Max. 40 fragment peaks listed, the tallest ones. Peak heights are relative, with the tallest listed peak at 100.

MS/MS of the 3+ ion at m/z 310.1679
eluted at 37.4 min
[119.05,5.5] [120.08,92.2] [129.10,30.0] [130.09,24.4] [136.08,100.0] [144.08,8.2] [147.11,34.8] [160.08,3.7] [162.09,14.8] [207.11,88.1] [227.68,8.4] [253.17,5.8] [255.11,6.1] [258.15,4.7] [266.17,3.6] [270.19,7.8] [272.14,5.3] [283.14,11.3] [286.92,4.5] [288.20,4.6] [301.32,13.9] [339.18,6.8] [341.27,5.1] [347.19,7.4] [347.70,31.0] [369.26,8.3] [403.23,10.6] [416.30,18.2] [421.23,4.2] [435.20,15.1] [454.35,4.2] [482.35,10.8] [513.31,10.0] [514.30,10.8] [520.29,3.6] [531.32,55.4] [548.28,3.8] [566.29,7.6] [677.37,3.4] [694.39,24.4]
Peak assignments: 147.11 is y1 +K | 416.30 is y3 +RI | 531.32 is y4 +D | 266.17 is y4^2 | 694.39 is y5 +Y | 347.70 is y5^2 | 421.23 is y6^2 +F | 129.10 is y1-H2O | 130.09 is y1-NH3 | 513.31 is y4-H2O | 514.30 is y4-NH3 | 677.37 is y5-NH3 | 339.18 is y5-NH3^2 | 207.11 is a2 | 270.19 is int. RI | 272.14 is int. DR | 435.20 is int. YDR | 548.28 is int. YDRI | 120.08 is imm F | 136.08 is imm Y
Top candidate: SFYDRIK 0.99
Molecular formula: C43H65N11O12
Monoisotopic mass: 927.4814 Da
Observed mass: 927.482 Da

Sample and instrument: Taxonomy: Mus musculus. Sample conditions: strain: C57BL/10J; extract: SDS lysate, MED FASP LysC and trypsin digest. Protein cleavage by trypsin. The measurements used Q Exactive HF as the mass spectrometer and HCD for fragmentation.